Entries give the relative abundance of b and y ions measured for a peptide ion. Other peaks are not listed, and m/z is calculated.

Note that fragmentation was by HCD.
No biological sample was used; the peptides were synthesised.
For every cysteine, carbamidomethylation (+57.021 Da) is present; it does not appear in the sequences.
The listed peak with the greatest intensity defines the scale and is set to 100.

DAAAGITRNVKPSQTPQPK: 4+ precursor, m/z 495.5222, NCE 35
147.113: 62 "y1"
187.071: 100 "b2"
235.142: 23 "y4++"
244.166: 72 "y2"
258.108: 26 "b3"
441.738: 54 "y8++"
469.277: 34 "y4"
505.785: 5 "y9++"
531.974: 4 "y14+++"
550.981: 36 "y15+++"
570.325: 15 "y5"
574.660: 56 "y16+++"
598.339: 63 "y17+++"
612.341: 7 "y11++"
622.018: 4 "y18+++"
698.383: 8 "y6"
740.915: 6 "y13++"
785.415: 13 "y7"
825.968: 10 "y15++"
861.487: 5 "y16++"
882.468: 52 "y8"

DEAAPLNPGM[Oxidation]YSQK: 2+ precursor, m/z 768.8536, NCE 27
147.113: 3 "y1"
245.077: 41 "b2"
275.171: 1 "y2"
316.114: 92 "b3"
362.203: 4 "y3"
387.151: 26 "b4"
413.692: 2 "y7++"
470.713: 3 "y8++"
484.204: 3 "b5"
525.267: 4 "y4"
575.782: 88 "y10++"
597.288: 2 "b6"
611.300: 20 "y11++"
646.819: 1 "y12++"
672.302: 2 "y5"
711.331: 5 "b7"
729.324: 3 "y6"
826.376: 69 "y7"
940.419: 33 "y8"
1012.440: 1 "b10"
1053.503: 8 "y9"
1150.556: 100 "y10"
1221.593: 6 "y11"
1292.630: 2 "y12"

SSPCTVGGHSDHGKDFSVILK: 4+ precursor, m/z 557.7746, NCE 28
147.113: 7 "y1"
175.071: 26 "b2"
187.144: 2 "y3++"
260.197: 5 "y2"
373.281: 1 "y3"
494.928: 2 "y13+++"
532.943: 3 "y15+++"
565.965: 3 "y16+++"
572.330: 9 "y10++"
599.648: 7 "y17+++"
652.991: 12 "y18+++"
673.359: 6 "y12++"
685.342: 100 "y19+++"
706.450: 2 "y6"
798.910: 8 "y15++"
821.477: 3 "y7"
848.444: 4 "y16++"
898.968: 10 "y17++"
978.983: 4 "y18++"

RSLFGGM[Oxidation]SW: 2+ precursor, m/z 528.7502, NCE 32
205.097: 89 "y1"
244.140: 4 "b2"
281.161: 4 "b5++"
292.129: 91 "y2"
309.672: 8 "b6++"
357.224: 18 "b3"
383.189: 8 "b7++"
426.705: 1 "b8++"
439.165: 2 "y3"
496.186: 1 "y4"
504.293: 41 "b4"
553.208: 3 "y5"
561.314: 21 "b5"
618.336: 100 "b6"
700.276: 2 "y6"
765.371: 95 "b7"
852.403: 68 "b8"